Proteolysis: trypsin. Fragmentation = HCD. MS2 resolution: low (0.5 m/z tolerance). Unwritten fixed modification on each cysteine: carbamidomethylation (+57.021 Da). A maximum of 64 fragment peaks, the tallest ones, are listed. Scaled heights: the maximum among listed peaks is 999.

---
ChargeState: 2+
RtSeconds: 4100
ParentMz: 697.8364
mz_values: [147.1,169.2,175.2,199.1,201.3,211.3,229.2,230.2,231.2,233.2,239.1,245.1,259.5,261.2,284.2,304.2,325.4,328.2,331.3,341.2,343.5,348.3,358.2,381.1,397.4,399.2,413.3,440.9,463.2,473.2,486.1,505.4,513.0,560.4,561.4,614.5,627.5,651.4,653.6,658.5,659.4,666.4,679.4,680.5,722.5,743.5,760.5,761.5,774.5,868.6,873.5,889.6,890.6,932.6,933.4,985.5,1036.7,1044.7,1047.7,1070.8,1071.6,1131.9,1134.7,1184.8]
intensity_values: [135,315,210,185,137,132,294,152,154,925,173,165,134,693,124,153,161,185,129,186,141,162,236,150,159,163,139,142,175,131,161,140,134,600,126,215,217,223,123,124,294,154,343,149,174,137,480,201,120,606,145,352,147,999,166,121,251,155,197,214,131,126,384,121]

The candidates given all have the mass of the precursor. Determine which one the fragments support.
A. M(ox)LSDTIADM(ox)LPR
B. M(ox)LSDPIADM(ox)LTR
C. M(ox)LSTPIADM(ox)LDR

B, that is, M(ox)LSDPIADM(ox)LTR. Series b and y, matched ions: 7 for A, 10 for B and 7 for C.

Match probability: 0.99
Explained peaks:
m/z 932.6: y8+
m/z 233.2: a2+
m/z 261.2: b2+
m/z 560.4: b5+
m/z 1134.7: y10+
m/z 651.4: y5+
m/z 175.2: y1+
m/z 1047.7: y9+
m/z 463.2: b4+
m/z 722.5: y6+
m/z 933.4: y8+ isotope
m/z 348.3: b3+
m/z 561.4: b5+ isotope